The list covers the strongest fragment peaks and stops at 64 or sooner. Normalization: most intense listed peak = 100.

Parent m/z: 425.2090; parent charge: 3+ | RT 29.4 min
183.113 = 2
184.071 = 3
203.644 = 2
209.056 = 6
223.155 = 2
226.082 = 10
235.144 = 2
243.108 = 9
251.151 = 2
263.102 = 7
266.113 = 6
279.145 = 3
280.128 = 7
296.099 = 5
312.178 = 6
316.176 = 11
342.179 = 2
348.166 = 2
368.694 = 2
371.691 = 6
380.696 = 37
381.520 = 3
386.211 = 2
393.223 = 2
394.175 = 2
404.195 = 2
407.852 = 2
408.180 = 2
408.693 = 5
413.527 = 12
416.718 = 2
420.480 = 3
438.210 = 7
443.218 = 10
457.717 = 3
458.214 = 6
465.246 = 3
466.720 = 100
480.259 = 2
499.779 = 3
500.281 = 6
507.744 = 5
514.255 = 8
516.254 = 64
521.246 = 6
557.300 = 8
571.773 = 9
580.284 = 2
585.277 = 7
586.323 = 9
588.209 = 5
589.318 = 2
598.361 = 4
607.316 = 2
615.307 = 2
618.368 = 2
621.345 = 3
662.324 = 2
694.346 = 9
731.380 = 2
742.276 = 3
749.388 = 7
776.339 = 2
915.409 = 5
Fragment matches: y4 2+ = 316.18, y5 2+ +E = 380.70, y6 2+ +D = 438.21, y7 2+ +G = 466.72, y8 2+ +V = 516.25, y9 2+ +Q = 580.28, b2 +NQ = 243.11, b3 +V = 342.18, y5-H2O 2+ = 371.69, y7-NH3 = 915.41, y7-H2O 2+ = 457.72, y8-NH3 2+ = 507.74, y9-NH3 2+ = 571.77, b2-NH3 = 226.08
Proposed peptide: NQVGDENWRR - 0.99
Modifications: none | Molecular formula: C52H80N20O18 | Calculated monoisotopic mass: 1272.5959 Da | Precursor error: +7.2 ppm | Intensity explained: 57% | Backbone bonds with an ion: 6 of 9 | Protein: Transportin-1 (TNPO1, Q92973) | Protein positions: 870-879 | Species: Homo sapiens | Measured neutral mass: 1272.605 Da | Residues whose order the peaks leave open: N7-R10

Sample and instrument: Source species: Homo sapiens. The sample: material: cell lysate tryptic digest; method: 1D RP UHPLC-MS/MS, 240 min gradient. Proteolytic enzyme: trypsin. Fragmentation technique: HCD.